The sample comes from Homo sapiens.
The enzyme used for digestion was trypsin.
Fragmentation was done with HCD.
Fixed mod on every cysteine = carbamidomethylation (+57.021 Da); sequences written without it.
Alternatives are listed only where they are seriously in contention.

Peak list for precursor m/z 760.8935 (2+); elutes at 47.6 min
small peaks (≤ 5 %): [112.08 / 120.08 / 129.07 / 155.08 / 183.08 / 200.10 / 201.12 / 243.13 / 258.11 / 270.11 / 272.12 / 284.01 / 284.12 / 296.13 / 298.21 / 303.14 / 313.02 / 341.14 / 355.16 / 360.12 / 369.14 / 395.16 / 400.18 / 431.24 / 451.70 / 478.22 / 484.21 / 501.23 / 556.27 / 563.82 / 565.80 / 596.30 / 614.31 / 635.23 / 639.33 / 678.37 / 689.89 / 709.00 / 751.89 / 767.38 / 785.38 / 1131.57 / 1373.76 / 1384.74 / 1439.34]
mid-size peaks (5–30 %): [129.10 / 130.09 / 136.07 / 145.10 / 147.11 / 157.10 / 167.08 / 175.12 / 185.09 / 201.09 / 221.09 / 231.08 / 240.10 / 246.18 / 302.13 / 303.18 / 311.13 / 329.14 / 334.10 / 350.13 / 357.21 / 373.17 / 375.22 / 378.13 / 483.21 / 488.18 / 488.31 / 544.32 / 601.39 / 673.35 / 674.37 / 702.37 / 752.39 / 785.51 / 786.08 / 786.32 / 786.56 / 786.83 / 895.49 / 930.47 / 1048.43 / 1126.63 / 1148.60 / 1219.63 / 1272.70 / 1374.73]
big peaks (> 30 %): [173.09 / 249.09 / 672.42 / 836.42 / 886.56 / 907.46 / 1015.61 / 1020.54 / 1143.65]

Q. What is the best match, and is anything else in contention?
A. M[+15.9949]TEQETLALLEVK
Certainty: 99%
Not ruled out: -

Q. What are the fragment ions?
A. {"b2": 249.09, "y8": 886.56, "y9": 1015.61, "y10": 1143.65, "y6": 672.42, "y2": 246.18, "y4": 488.31, "y11": 1272.70, "b3": 378.13, "y7": 785.51, "a2": 221.09, "y3": 375.22, "y3-H2O": 357.21, "y5": 601.39, "y1": 147.11, "y10-NH3": 1126.63, "precursor-NH3++": 752.39, "b2-CH4SO": 185.09, "y1-H2O": 129.10, "y1-NH3": 130.09, "b2-H2O": 231.08, "b4-H2O": 488.18, "a3": 350.13, "b3-H2O": 360.12, "b5": 635.23, "y12-H2O++": 678.37, "y12": 1373.76, "precursor-H2O++": 751.89, "internal LAL": 298.21, "y10-NH3++": 563.82}

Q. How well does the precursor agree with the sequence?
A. Compared with the calculated m/z (760.8975), the error amounts to -5.2 ppm.